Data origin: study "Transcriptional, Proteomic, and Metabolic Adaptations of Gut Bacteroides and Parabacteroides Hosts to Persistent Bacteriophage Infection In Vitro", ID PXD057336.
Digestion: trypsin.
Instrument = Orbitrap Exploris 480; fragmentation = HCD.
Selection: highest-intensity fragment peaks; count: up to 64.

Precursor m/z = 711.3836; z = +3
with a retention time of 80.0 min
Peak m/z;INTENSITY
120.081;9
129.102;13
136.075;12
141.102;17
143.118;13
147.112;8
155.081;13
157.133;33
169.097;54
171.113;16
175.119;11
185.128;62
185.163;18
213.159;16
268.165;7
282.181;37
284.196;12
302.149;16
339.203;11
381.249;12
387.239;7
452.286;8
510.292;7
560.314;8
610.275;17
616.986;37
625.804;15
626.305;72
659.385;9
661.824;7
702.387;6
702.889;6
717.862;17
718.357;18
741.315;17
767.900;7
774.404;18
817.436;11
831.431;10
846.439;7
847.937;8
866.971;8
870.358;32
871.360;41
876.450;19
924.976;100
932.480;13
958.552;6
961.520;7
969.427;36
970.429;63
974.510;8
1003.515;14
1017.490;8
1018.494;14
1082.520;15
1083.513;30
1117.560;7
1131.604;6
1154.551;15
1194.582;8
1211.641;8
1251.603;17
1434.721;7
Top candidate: ALVPGFISTDKATGDVTNLGR, probability 0.99
PTMs: none | Precursor mass error: +0.8 ppm | Explained intensity: 38% | Protein: Bifunctional aspartate kinase/homoserine dehydrogenase I (DWX27_11010, A0A3E4IJW3)
Assignments: y(1) 175.119, y(5) 560.314, y(6) 659.385, y(7) 774.404, y(8) 831.431, y(9) 932.480, y(10) 1003.515, y(11) 1131.604, y(14) 1434.721, y(14)^2+ 717.862, y(16)^2+ 847.937, y(17)^2+ 876.450, y(18)^2+ 924.976, y(18)^3+ 616.986, y(19)^2+ 974.510, b(2) 185.128, b(3) 284.196, b(4) 381.249, a(2) 157.133, internal PGF 302.149, imm. F 120.081, y(14)^2+ 13C 718.357
Probably co-isolated: VAPAIVEMGC[+57.0215]FAR/2 at m/z 710.86, with b(2) 171.113, b(3) 268.165, b(4) 339.203, b(5) 452.286, y(5) 610.275, y(6) 741.315, y(7) 870.358, y(8) 969.427